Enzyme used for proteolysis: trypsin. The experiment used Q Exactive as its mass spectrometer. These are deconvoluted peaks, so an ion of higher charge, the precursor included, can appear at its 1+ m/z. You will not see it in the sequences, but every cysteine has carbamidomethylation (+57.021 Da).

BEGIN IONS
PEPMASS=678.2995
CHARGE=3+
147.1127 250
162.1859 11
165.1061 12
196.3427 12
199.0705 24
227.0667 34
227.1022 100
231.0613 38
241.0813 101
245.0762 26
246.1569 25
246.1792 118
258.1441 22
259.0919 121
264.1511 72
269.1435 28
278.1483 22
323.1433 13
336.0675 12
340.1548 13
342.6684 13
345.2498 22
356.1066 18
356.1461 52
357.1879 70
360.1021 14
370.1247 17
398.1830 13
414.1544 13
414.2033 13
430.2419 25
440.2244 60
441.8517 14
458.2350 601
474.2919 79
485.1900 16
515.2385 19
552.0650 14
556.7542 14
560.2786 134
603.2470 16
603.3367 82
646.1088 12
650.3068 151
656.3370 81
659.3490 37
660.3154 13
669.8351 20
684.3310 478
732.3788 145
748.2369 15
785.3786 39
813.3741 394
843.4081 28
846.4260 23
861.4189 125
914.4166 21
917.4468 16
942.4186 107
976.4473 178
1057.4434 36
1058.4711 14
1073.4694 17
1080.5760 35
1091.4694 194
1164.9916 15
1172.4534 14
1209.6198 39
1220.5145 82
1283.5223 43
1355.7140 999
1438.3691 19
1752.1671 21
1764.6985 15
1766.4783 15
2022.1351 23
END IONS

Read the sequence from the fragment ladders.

Neutral mass 2031.877 Da (precursor m/z 678.2995, 3+).

With water plus a proton (19.018) as the starting point, the y ladder from the C-terminus reads:
y1 147.1127: +128.0949 = K
y2 246.1792: +99.0665 = V
y3 345.2498: +99.0706 = V
y4 474.2919: +129.0421 = E
y5 603.3367: +129.0448 = E
y6 732.3788: +129.0421 = E
y7 861.4189: +129.0401 = E
y8 976.4473: +115.0284 = D
y9 1091.4694: +115.0221 = D
y10 1220.5145: +129.0451 = E
Last y ion to MH+: 812.37 = a gap, left open

We read the b series from the N-terminus, starting from a proton (1.007):
b? 357.1879: +356.1806 = a gap, left open
b? 458.2350: +101.0471 = T
b? 684.3310: +226.0960 = possibly E + P
b? 813.3741: +129.0431 = E
b? 942.4186: +129.0445 = E
b? 1057.4434: +115.0248 = D

From these steps alone: {356.1806}T{226.0960}EEDDEEEEVVK.

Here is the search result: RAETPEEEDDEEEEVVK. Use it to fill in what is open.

RAE accounts for the 356.1806 gap (calc. 356.181).
PE accounts for the 226.0960 gap (calc. 226.095).
Calculated mass 2031.876 Da; observed 2031.877 Da.

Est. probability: 99%
Marked peaks: 147.1127 y1; 227.0667 internal-ED-18; 227.1022 internal-PE; 231.0613 internal-DD; 241.0813 internal-EE-18; 245.0762 internal-ED; 246.1792 y2; 259.0919 internal-EE; 269.1435 b5-18^2; 278.1483 b5^2; 342.6684 b6^2; 345.2498 y3; 356.1461 internal-PEE; 357.1879 b3; 360.1021 internal-EDD; 398.1830 b7-18^2; 430.2419 a4; 440.2244 b4-18; 458.2350 b4; 474.2919 y4; 485.1900 internal-PEEE; 603.3367 y5; 656.3370 a6; 684.3310 b6; 732.3788 y6; 785.3786 a7; 813.3741 b7; 843.4081 y7-18; 861.4189 y7; 914.4166 a8; 942.4186 b8; 976.4473 y8; 1057.4434 b9; 1073.4694 y9-18; 1091.4694 y9; 1220.5145 y10